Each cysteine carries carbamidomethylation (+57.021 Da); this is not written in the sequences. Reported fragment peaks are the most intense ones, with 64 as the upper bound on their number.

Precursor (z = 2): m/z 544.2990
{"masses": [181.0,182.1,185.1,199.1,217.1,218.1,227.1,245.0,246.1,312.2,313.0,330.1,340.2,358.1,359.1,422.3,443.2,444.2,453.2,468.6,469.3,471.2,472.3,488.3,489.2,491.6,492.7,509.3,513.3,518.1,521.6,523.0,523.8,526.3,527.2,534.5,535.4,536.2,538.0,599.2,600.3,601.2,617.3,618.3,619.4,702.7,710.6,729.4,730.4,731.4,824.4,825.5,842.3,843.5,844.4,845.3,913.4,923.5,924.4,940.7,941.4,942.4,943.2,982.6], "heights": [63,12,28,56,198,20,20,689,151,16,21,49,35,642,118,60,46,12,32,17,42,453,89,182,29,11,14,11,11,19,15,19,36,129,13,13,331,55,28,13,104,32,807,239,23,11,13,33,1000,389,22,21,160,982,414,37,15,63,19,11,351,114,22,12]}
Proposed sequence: DELLEELVK, probability 99%
Chemical formula: C48H82N10O18 | Theoretical neutral mass: 1086.5809 Da | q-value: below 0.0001 | Precursor neutral mass: 1086.583 Da | Order taken from the database: D1-E2, E6-L7
Peak labels: 217.1 [a2]; 227.1 [b2-H2O]; 245.0 [b2]; 246.1 [y2]; 330.1 [a3]; 340.2 [b3-H2O]; 358.1 [b3]; 422.3 [y7^2]; 443.2 [a4]; 453.2 [b4-H2O]; 471.2 [b4]; 472.3 [b4 13C]; 488.3 [y4]; 489.2 [y4 13C]; 535.4 [precursor-H2O^2]; 600.3 [b5]; 601.2 [b5 13C]; 617.3 [y5]; 618.3 [y5 13C]; 730.4 [y6]; 731.4 [y6 13C]; 824.4 [b7-H2O]; 842.3 [b7]; 843.5 [y7]; 844.4 [y7 13C]; 923.5 [b8-H2O]; 924.4 [b8-H2O 13C]; 941.4 [b8]; 942.4 [b8 13C]

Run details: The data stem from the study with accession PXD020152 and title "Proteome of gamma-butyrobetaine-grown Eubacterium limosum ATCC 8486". Sample: Eubacterium limosum. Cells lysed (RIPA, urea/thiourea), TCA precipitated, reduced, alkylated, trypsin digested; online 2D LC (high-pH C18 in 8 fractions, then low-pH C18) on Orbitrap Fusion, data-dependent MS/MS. Experimental condition: strain: ATCC 8486; genome: CP019962.1; material: cells; treatment: gamma-butyrobetaine as growth substrate; dose: 50 mM; medium: defined anaerobic low salt medium. Protein cleavage by trypsin. Instrument = Orbitrap Fusion. Fragment m/z values are accurate only to about 0.5.